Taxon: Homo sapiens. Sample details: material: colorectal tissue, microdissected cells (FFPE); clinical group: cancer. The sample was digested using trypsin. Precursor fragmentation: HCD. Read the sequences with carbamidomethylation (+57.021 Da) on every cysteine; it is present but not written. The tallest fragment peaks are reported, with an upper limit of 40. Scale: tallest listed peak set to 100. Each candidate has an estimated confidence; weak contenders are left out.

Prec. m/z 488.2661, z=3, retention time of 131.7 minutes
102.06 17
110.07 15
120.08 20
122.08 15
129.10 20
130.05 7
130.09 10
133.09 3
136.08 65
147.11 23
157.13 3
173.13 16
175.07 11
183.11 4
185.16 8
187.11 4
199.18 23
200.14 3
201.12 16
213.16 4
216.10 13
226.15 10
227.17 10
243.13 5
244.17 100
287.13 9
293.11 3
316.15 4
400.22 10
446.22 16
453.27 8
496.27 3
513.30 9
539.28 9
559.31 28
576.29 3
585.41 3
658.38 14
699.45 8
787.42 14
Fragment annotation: 244.17 y(2), 136.08 imm. Y, 559.31 y(5), 199.18 a(2), 147.11 y(1), 129.10 y(1)-H2O, 102.06 imm. E, 446.22 y(4), 173.13 int. IS-CO, 201.12 int. IS, 787.42 y(7), 658.38 y(6), 216.10 int. SQ, 130.09 y(1)-NH3, 227.17 b(2), 400.22 int. ISQA, 226.15 y(2)-H2O, 287.13 int. SQA, 513.30 b(5), 185.16 int. VL-CO, 213.16 int. VL, 183.11 int. IS-H2O, 316.15 int. LSD, 496.27 b(5)-NH3, 293.11 int. YE
Peptide: LISQAYEVLSDPK
Confidence: almost certain
Formula: C66H107N15O22
Intensity explained: 79%
Source protein: DnaJ homolog subfamily A member 4 (DNAJA4, Q8WW22)
Taxon: Homo sapiens
Observed mass: 1461.776 Da